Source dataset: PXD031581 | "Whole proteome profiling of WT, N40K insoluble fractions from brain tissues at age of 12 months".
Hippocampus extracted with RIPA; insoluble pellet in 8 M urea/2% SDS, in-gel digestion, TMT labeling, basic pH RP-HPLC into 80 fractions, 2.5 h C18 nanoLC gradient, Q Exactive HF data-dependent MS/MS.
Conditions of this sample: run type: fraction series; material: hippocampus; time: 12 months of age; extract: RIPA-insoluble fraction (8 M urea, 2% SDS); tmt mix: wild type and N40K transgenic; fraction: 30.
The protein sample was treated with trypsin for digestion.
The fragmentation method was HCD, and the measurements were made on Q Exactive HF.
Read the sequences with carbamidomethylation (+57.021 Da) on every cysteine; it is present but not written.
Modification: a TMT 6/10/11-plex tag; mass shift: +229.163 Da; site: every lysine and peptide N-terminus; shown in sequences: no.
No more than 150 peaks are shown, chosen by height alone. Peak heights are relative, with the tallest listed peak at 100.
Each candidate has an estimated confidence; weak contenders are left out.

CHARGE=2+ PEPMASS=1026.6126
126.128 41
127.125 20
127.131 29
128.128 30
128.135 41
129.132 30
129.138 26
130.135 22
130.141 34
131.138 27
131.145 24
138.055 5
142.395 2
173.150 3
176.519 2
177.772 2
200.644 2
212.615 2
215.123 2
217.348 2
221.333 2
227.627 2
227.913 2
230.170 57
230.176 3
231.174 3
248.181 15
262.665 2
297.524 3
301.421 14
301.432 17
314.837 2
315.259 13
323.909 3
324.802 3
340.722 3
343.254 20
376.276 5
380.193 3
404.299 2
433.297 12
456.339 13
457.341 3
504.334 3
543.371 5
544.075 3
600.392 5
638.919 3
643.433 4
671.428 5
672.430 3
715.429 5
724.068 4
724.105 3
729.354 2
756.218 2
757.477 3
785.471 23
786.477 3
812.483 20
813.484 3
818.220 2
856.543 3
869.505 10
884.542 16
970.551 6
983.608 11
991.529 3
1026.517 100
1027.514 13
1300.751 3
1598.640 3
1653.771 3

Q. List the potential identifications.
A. LLSGANVVVTGPPNAGK
Assignment confidence: secure, 99%

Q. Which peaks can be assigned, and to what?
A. 376.28: y1 | 433.30: y2 | 504.33: y3 | 715.43: y5 | 812.48: y6 | 869.51: y7 | 970.55: y8 | 343.25: b1 | 456.34: b2 | 543.37: b3 | 600.39: b4 | 671.43: b5 | 785.47: b6 | 884.54: b7 | 983.61: b8 | 315.26: a1 | 643.43: a5 | 757.48: a6 | 856.54: a7 | 380.19: int. PPNA | 230.17: cleaved tag | 126.13: reporter ion | 127.13: reporter ion | 127.13: reporter ion | 128.13: reporter ion | 128.14: reporter ion | 129.13: reporter ion | 129.14: reporter ion | 130.14: reporter ion | 130.14: reporter ion | 131.14: reporter ion | 131.15: reporter ion | 231.17: cleaved tag M+1 | 457.34: b2 M+1 | 672.43: b5 M+1 | 786.48: b6 M+1 | 813.48: y6 M+1

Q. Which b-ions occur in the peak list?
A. b1, b2, b3, b4, b5, b6, b7 and b8.

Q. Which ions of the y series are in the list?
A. y1, y2, y3, y5, y6, y7 and y8.

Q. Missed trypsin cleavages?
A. The peptide contains none.